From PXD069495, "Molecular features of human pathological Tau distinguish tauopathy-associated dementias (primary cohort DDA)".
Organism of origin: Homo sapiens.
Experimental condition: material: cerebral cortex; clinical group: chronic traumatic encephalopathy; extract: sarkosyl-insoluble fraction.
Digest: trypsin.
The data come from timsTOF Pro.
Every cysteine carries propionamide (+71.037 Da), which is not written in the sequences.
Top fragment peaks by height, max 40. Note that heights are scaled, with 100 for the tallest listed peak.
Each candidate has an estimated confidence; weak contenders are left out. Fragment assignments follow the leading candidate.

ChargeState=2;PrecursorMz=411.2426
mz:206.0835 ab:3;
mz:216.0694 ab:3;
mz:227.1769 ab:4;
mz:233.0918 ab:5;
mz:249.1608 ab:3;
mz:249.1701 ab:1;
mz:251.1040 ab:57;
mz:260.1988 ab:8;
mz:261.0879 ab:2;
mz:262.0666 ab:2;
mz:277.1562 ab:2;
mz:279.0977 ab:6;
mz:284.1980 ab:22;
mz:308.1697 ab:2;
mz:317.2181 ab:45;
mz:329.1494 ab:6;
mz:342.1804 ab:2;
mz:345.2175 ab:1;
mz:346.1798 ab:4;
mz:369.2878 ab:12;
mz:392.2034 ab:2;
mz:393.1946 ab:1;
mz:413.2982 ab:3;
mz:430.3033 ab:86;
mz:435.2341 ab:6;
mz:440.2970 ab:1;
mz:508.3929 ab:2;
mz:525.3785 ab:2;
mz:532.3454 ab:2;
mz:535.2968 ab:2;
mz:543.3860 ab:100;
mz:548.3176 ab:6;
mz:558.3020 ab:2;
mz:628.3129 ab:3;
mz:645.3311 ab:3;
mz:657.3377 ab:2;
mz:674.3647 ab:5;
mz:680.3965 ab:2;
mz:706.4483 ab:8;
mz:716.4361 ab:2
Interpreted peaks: 260.1988: y2+ +LK, 317.2181: y3+ +G, 430.3033: y4+ +L, 543.3860: y5+ +I, 706.4483: y6+ +Y, 279.0977: b2+ +DY, 345.2175: y6-NH3++, 261.0879: b2-H2O+, 251.1040: a2+, 227.1769: IL internal, 249.1608: YI-CO internal, 277.1562: YI internal, 284.1980: ILG internal
Candidates:
- DYILGLK, 98%
PTMs: none; Formula: C39H64N8O11; Calculated monoisotopic mass: 820.4695 Da; Cleavages seen: 5 of 6; Measured neutral mass: 820.471 Da; Peptide ends: one end was not made by the enzyme